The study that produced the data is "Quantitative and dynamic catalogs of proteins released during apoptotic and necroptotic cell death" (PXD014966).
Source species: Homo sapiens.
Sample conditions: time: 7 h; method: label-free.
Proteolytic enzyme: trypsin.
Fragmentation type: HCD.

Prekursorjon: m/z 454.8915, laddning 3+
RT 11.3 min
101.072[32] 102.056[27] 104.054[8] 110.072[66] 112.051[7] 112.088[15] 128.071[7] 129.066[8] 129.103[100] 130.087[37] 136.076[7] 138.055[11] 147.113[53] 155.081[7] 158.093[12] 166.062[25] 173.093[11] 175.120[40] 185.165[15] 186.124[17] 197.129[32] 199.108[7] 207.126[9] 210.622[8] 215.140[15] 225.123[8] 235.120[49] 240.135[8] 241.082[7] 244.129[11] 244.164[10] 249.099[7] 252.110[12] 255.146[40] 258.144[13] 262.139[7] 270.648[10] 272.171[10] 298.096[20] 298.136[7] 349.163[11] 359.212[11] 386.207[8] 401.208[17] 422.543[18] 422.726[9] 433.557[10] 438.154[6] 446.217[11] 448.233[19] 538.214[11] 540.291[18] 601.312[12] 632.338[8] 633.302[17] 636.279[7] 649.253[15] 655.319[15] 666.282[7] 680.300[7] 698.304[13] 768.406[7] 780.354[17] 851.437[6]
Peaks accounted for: y1 (147.113) | y4 (540.291) | y4 2+ (270.648) | y5 (655.319) | y6 (768.406) | y10 2+ (633.302) | y10 3+ (422.543) | b2 (235.120) | b3 (349.163) | b4 (448.233) | b5 2+ (298.136) | y1-H2O (129.103) | y1-NH3 (130.087) | y2-NH3 (258.144) | y3-NH3 (386.207) | y4-NH3 2+ (262.139) | y7-CH4SO (851.437) | y10-CH4SO 2+ (601.312) | a2 (207.126) | prec-CH4SO 3+ (433.557) | immonium Q (101.072) | immonium M (104.054) | immonium H (110.072)
Peptide: PHNVM[+15.9949]IDHQQK
Assignment confidence: secure
Not ruled out: none found
Mods: oxidation on M5
Precursor mass error: +1.2 ppm
Intensity explained: 49%
Backbone bonds with an ion: 8 of 10
Source protein: Casein kinase II subunit alpha' (CSNK2A2, P19784)
Protein positions: 160-170
Residues whose order the peaks leave open: H8-Q10